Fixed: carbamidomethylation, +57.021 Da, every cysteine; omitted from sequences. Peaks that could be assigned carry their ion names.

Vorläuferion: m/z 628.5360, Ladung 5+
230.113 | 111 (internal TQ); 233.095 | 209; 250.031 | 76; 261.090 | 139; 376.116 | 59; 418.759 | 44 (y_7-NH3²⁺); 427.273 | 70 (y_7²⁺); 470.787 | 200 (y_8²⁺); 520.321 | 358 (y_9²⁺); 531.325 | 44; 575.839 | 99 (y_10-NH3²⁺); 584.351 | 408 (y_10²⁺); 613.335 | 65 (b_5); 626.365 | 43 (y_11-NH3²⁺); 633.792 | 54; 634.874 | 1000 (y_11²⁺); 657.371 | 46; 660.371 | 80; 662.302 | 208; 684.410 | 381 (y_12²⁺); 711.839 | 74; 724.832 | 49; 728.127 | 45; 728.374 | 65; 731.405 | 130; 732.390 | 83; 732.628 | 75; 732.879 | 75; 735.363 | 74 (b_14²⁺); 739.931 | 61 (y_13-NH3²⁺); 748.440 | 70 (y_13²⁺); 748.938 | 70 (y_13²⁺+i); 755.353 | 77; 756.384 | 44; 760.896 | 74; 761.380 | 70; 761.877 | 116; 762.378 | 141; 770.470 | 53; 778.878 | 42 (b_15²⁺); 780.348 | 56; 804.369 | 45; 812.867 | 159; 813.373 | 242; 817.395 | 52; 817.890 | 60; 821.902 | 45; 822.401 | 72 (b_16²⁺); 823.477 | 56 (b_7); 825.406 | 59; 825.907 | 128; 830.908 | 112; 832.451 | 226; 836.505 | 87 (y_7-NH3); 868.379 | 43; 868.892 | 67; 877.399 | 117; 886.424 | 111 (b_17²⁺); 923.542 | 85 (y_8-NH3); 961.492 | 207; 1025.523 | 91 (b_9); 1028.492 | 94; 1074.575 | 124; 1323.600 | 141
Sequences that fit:
1. VLEDRPLSDKGSGDSSQVTQVSPQRIALR | fairly confident
Modifications: none | Chemical formula: C131H224N42O47 | Calculated monoisotopic mass: 3137.6429 Da | Bonds covered: 12 of 28 | Species: Homo sapiens | Residues the ladder does not order: V1-R5, P6-L7, S8-D9, K10-D14, P23-R29

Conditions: Species of origin: Homo sapiens. Enzymatic digestion was performed using trypsin. Fragmentation was carried out by HCD.